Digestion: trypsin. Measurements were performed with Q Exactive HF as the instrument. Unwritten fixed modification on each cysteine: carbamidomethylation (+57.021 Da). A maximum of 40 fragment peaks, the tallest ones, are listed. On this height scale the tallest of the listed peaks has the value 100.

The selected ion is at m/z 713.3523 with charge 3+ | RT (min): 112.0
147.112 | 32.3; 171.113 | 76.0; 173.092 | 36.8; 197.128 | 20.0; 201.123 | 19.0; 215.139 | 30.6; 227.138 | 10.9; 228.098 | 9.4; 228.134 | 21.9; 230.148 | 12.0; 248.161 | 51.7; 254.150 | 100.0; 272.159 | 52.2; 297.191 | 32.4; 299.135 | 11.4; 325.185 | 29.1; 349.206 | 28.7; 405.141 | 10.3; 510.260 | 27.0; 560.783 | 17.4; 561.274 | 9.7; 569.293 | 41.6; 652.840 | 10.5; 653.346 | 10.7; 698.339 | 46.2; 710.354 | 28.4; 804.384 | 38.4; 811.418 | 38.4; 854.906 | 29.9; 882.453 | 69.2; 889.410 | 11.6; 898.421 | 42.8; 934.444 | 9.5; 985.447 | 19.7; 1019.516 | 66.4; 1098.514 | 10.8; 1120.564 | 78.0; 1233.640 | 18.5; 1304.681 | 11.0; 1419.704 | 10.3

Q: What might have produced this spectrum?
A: GLTASTGMDALTHAIEGYTTK
P(correct): 99%
Not ruled out: none found

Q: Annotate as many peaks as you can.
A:
m/z 147.112: y1
m/z 248.161: y2
m/z 349.206: y3
m/z 569.293: y5
m/z 698.339: y6
m/z 811.418: y7
m/z 882.453: y8
m/z 1019.516: y9
m/z 510.260: y9^2+
m/z 1120.564: y10
m/z 560.783: y10^2+
m/z 1233.640: y11
m/z 1304.681: y12
m/z 652.840: y12^2+
m/z 1419.704: y13
m/z 710.354: y13^2+
m/z 804.384: y15^2+
m/z 854.906: y16^2+
m/z 898.421: y17^2+
m/z 171.113: b2
m/z 272.159: b3
m/z 230.148: y2-18
m/z 889.410: y17-18^2+
m/z 254.150: b3-18
m/z 325.185: b4-18
m/z 173.092: internal TA
m/z 197.128: internal LT-18
m/z 215.139: internal LT
m/z 405.141: internal TGMD
m/z 653.346: y12^2+ M+1

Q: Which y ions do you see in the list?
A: y1, y2, y3, y5, y6, y7, y8, y9, y10, y11, y12, y13, y15, y16 and y17.